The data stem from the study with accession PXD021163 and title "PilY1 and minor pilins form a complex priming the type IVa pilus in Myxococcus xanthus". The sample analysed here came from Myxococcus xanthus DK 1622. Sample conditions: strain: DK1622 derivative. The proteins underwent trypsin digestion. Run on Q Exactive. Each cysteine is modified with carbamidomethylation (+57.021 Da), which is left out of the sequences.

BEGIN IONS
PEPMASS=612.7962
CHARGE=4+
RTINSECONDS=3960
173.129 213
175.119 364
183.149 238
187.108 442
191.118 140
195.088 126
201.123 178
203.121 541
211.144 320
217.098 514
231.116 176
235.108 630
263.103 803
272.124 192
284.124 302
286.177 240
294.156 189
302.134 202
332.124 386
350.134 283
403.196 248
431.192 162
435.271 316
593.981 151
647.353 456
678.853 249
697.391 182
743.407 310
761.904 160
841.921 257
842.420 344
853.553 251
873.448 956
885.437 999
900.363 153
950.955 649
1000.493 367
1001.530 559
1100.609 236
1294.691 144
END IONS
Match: FDSVVMSCEVGHVKPEPDIFR
Reliability: confident, 99%
PTMs: only the fixed ones; Formula: C108H166N28O33S2; Calculated monoisotopic mass: 2447.1614 Da; Error: -2.3 ppm; Share of listed intensity explained: 71%; Backbone bonds with an ion: 13 of 20; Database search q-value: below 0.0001; Neutral mass: 2447.156 Da
Marked peaks:
- y1, 175.119
- SV internal, 187.108
- GH internal, 195.088
- VM-CO internal, 203.121
- VM internal, 231.116
- a2, 235.108
- b2, 263.103
- DSV-H2O internal, 284.124
- SVV internal, 286.177
- VGH internal, 294.156
- DSV internal, 302.134
- b3-H2O, 332.124
- b3, 350.134
- b4-H2O, 431.192
- y3, 435.271
- y5, 647.353
- y13++, 761.904
- y14++, 841.921
- y14++ iso1, 842.420
- y7, 873.448
- y15++, 885.437
- y16++, 950.955
- y17++, 1000.493
- y9, 1100.609
- y11, 1294.691